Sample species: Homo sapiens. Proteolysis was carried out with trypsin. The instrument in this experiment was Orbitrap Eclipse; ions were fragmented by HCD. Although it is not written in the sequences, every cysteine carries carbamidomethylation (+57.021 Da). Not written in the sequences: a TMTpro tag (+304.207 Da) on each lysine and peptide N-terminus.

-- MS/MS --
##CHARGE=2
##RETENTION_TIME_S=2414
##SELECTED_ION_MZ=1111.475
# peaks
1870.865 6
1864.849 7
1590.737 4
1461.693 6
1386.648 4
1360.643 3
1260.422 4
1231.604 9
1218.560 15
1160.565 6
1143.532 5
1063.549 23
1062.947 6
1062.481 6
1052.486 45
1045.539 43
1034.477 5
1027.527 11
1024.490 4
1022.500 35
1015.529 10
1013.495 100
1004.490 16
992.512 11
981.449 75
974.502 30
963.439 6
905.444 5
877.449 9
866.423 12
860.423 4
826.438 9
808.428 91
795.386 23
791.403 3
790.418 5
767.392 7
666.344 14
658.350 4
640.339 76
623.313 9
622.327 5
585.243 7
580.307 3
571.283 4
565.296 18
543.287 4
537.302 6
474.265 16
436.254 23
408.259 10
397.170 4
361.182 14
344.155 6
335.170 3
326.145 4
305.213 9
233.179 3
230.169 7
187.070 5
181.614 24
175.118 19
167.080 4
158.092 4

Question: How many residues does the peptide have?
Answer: 17 residues in total.

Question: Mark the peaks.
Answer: 175.118: y1, 361.182: y3, 474.265: y4, 436.254: b1, 565.296: b2, 666.344: b3, 795.386: b4, 866.423: b5, 981.449: b6, 1052.486: b7, 158.092: y1-NH3, 344.155: y3-NH3, 543.287: y5-H3PO4, 640.339: y6-H3PO4, 808.428: y8-H3PO4, 963.439: b6-H2O, 1034.477: b7-H2O, 1218.560: b9-H3PO4, 1386.648: b11-H3PO4, 408.259: a1, 537.302: a2, 767.392: a4, 1024.490: a7, 1062.481: precursor-H3PO4++, 187.070: int. AD, 305.213: intact tag

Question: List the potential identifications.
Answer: {"METEADAPS[Phospho]PAPS[Phospho]LGER": "99%"}

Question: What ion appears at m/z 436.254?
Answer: m/z 436.254 is assigned as b1, that is, the first residue (M), charge 1+.

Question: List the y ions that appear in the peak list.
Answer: y1, y3 and y4.

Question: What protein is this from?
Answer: Chromodomain-helicase-DNA-binding protein 3 (CHD3, Q12873), residues 1593 to 1609.